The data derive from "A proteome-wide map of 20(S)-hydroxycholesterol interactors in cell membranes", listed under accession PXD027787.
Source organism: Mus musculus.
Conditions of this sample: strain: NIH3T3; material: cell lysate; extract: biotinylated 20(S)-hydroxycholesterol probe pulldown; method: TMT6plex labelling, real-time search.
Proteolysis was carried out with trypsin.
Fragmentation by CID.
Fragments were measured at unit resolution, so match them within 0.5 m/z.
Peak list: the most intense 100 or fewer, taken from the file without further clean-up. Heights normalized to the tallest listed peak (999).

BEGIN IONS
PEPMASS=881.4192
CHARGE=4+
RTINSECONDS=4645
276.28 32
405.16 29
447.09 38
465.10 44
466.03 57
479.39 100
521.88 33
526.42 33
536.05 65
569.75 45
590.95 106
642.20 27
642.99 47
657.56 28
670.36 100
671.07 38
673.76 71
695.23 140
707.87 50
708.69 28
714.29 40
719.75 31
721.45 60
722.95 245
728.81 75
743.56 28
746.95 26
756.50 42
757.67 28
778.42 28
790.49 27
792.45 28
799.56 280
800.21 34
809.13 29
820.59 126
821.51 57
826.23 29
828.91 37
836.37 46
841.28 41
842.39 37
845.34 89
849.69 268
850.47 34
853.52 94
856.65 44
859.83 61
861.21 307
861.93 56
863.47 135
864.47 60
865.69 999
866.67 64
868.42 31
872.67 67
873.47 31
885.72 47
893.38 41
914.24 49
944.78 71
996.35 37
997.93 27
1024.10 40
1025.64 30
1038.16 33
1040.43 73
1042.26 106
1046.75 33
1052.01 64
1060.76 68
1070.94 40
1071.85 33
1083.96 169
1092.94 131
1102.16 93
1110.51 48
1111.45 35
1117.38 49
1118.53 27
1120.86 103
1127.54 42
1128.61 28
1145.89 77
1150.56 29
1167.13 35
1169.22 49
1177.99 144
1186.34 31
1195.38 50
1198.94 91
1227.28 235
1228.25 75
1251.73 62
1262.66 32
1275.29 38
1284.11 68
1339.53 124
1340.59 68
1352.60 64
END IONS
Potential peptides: {"[+229.1629]-SQEM[+15.9949]VHLVNK[+229.1629]EPSETPDQC[+57.0215]M[+15.9949]TADETR": "almost certain"}
Theoretical neutral mass: 3521.6478 Da
Precursor error: -0.0 ppm
Matched intensity: 25%
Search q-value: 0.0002
Protein: CD44 antigen (Cd44, P15379)
Taxon: Mus musculus
Order taken from the database: S1-H6, K10-E14, P16-D17, Q18-D23, T25-R26
Annotated peaks: 276.28 [y2], 405.16 [y3], 479.39 [b6++], 670.36 [y11++], 695.23 [b14+++], 799.56 [b17+++], 820.59 [b5 or y14-NH3++], 1042.26 [b14++], 1092.94 [b15++], 1120.86 [y17++], 1127.54 [y9], 1128.61 [y9 iso1], 1177.99 [y18++], 1198.94 [b17++], 1227.28 [y19++], 1339.53 [y11], 1340.59 [y11 iso1]